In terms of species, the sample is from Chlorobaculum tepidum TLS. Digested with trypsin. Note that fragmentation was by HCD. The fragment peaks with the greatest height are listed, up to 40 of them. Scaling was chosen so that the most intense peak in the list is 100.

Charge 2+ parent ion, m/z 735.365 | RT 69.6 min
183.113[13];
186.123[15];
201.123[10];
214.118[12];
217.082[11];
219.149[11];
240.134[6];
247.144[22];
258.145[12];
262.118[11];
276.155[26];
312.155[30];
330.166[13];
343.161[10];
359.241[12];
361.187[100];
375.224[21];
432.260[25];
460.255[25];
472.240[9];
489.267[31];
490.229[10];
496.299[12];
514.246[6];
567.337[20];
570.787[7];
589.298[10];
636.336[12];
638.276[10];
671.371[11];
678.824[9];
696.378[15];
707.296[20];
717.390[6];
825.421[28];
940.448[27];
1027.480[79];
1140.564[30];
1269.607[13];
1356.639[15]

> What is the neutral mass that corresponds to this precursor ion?
Neutral mass = 2 × (m/z − 1.00728) = 1468.715 Da.

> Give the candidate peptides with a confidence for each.
ISELSDEEAHAIR [99%]

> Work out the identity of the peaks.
{"359.241": "y3 +AIR", "496.299": "y4 +H", "567.337": "y5 +A", "696.378": "y6 +E", "825.421": "y7 +E", "940.448": "y8 +D", "1027.480": "y9 +S", "514.246": "y9²⁺", "1140.564": "y10 +L", "570.787": "y10²⁺", "1269.607": "y11 +E", "1356.639": "y12 +S", "678.824": "y12²⁺", "201.123": "b2 +IS", "330.166": "b3 +E", "183.113": "b2-H2O", "312.155": "b3-H2O", "217.082": "int. SE"}

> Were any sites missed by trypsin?
Zero.

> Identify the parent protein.
Small ribosomal subunit protein uS13 (rpsM, Q8KAJ5), residues 44 to 56.